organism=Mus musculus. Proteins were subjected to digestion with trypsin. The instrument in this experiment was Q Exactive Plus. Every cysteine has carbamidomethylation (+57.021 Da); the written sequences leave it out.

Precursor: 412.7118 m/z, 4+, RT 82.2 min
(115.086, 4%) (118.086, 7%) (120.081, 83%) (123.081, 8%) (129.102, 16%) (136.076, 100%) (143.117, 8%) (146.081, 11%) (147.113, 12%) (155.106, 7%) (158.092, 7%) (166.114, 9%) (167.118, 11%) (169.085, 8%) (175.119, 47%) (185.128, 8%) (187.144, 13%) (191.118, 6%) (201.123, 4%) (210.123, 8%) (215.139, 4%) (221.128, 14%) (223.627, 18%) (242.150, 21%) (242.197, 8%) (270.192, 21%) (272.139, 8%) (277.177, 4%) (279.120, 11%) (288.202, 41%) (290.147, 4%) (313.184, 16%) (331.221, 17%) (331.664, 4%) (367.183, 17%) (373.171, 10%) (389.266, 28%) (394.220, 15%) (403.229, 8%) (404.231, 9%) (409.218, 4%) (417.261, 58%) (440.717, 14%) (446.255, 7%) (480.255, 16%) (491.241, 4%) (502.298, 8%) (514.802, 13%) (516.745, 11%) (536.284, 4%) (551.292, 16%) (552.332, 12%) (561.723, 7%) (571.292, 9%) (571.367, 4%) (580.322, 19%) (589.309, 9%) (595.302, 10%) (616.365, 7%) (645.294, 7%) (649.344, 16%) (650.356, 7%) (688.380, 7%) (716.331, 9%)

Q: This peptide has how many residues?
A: 13 residues in total.

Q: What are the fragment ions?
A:
175.119,y1
331.221,y2
166.114,y2(2+)
223.627,y3(2+)
331.664,y5(2+)
367.183,y6(2+)
440.717,y7(2+)
491.241,y8(2+)
270.192,b2
417.261,b3
580.322,b4
158.092,y1-NH3
272.139,y4-H2O(2+)
645.294,y5-NH3
716.331,y6-NH3
649.344,b5-H2O
242.197,a2
389.266,a3
552.332,a4
120.081,imm(F)
136.076,imm(Y)

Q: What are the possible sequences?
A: RLFYSTFATDDRR
Match confidence: 0.99
Lower-ranked matches: none
Probable co-eluting peptide: SRPFTVAASFR (3+), giving y3 409.218, y4 480.255, y5 551.292, b5 589.309, b6 688.380